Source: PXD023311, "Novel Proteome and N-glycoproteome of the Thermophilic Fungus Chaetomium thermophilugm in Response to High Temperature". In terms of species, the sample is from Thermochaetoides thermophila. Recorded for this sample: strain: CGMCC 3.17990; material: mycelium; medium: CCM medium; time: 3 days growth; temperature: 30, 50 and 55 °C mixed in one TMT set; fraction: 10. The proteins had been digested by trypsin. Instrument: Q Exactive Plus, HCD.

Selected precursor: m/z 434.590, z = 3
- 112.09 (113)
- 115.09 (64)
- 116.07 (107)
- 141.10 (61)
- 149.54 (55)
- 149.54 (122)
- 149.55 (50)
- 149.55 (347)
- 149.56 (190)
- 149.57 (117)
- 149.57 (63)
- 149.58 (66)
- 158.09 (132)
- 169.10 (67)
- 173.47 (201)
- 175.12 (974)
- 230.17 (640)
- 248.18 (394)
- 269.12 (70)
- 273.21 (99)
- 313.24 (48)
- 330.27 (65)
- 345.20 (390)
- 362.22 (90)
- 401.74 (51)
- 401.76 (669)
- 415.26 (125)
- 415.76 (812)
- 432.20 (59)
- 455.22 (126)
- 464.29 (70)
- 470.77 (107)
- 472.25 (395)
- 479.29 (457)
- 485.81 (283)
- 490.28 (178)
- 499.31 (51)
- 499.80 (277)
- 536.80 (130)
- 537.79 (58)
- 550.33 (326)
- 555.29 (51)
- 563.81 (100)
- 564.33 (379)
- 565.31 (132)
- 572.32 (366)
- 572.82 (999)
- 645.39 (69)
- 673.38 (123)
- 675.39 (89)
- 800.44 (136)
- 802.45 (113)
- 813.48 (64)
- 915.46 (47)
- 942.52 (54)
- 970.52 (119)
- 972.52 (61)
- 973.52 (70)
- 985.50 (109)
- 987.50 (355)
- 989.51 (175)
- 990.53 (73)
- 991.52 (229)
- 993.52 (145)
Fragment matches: 175.12 y1 +R, 472.25 y4 +PAE, 415.26 y5^2 +K[+229.1629], 479.29 y6^2 +Q, 345.20 b1 +[+229.1629]-D, 415.76 b3^2 +QK[+229.1629], 464.29 b4^2 +P, 499.80 b5^2 +A, 564.33 b6^2 +E, 158.09 y1-17, 455.22 y4-17, 470.77 y6-17^2, 813.48 b3-17, 112.09 immonium R-17, 230.17 tag ion
What it could be:
- [+229.1629]-DQK[+229.1629]PAER [0.99]
Measured neutral mass: 1300.748 Da